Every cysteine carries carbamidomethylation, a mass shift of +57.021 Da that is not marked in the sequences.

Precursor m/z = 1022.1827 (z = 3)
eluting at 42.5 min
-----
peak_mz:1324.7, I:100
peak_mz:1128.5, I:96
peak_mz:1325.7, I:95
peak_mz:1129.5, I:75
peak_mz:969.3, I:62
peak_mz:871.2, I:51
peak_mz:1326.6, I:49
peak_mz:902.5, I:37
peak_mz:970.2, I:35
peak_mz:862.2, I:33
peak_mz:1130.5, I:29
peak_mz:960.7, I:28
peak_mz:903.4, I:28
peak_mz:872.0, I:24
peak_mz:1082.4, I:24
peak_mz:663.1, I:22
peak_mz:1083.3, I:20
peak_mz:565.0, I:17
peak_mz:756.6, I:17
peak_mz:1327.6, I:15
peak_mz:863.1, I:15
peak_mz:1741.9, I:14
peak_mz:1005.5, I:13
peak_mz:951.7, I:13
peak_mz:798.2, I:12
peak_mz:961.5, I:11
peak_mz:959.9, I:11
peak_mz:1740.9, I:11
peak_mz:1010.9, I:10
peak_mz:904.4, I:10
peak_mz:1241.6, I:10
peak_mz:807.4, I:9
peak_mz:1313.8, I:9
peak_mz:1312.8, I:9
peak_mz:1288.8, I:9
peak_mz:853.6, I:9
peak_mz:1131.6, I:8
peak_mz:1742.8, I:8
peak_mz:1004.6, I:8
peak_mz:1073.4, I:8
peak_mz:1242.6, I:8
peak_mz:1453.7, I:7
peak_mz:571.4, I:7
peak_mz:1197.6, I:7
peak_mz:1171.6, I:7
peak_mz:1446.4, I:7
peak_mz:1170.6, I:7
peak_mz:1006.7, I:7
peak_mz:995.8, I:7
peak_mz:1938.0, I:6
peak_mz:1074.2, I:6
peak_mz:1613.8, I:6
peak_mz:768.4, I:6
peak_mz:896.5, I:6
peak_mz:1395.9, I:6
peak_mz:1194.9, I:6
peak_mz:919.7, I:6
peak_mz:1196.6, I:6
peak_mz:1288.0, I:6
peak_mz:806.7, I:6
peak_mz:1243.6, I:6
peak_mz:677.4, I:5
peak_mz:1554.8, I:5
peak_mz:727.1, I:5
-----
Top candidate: STVEKPSEQLAAAQATQPVPEPQWSQTR (good, 90%)
PTMs: none
Elemental formula: C132H210N38O46
Calculated monoisotopic mass: 3063.5261 Da
Share of listed intensity explained: 60%
Bonds covered: 11 of 27
Source protein: Methyl-accepting transducer domain-containing protein (CHLRE_12g560450v5, A0A2K3D5H8)
Position in protein: 134-161
Taxon: Chlamydomonas reinhardtii
Measured neutral mass: 3063.526 Da
Explained peaks: 1324.7 y11; 1128.5 y9; 1325.7 y11 iso1; 1129.5 y9 iso1; 969.3 b19 2+; 871.2 b17 2+; 902.5 y7; 862.2 b17-H2O 2+; 1082.4 b21 2+; 663.1 y11 2+; 565.0 y9 2+; 756.6 b15 2+; 798.2 b16-H2O 2+; 959.9 y26 3+ or b19-H2O 2+; 1740.9 b17; 1241.6 b12; 1312.8 b13; 1242.6 b12 iso1; 1170.6 b11; 1194.9 b23 2+; 919.7 b18 2+; 1288.0 b24 2+; 677.4 y5; 727.1 y12 2+

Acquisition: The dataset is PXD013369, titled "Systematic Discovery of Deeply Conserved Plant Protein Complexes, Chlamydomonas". Source species: Chlamydomonas reinhardtii. The sample: run type: fraction series; material: whole cells; fraction: 50. Digestion of the proteins employed trypsin. Fragmentation method: CID. Low-resolution MS/MS; allow 0.5 m/z on fragment masses.